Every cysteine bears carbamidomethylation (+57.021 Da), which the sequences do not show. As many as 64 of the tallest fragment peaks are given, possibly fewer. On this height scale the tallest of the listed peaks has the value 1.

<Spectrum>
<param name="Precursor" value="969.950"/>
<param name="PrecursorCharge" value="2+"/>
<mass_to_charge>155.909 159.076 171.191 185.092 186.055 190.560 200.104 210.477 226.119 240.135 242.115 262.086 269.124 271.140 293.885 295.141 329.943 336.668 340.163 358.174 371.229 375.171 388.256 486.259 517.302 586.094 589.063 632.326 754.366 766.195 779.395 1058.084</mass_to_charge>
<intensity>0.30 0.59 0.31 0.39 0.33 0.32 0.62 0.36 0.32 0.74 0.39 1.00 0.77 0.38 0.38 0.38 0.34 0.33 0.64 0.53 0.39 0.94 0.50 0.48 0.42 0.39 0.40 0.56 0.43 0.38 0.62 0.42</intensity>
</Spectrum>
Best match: SAAGAASDDVDSIFDEKLQ
Certainty: probable, 90%
Modifications: none; Explained intensity: 42%; Bond coverage: 6 of 18; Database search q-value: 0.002; Source protein: Uncharacterized protein C16C10.8 (C16C10.8, Q09464); Residues: 219-237; Organism: Caenorhabditis elegans; Stretches of unproven order: S1-A2, A3-A5, A6-I13, K17-Q19
Matched peaks:
- b2, 159.076
- internal-AAG, 200.104
- b4-H2O, 269.124
- internal-AAGA, 271.140
- b5-H2O, 340.163
- b5, 358.174
- y3-NH3, 371.229
- y3, 388.256
- internal-DEKL, 486.259
- y4, 517.302
- y5, 632.326
- y6, 779.395

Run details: The sample was sourced from Caenorhabditis elegans. Experimental condition: strain: syp-4::ha(ie29); gfp::cosa-1(meIs8); genotype: HA-tagged SYP-4, GFP-tagged COSA-1; material: meiotic nuclei from germline; time: young adult (48 hours after L1); medium: peptone-enriched nematode growth medium with E. coli OP50; treatment: bait: anti-HA antibody (SYP-4::HA); extract: anti-HA immunoprecipitation, in-gel digestion. Protease: chymotrypsin.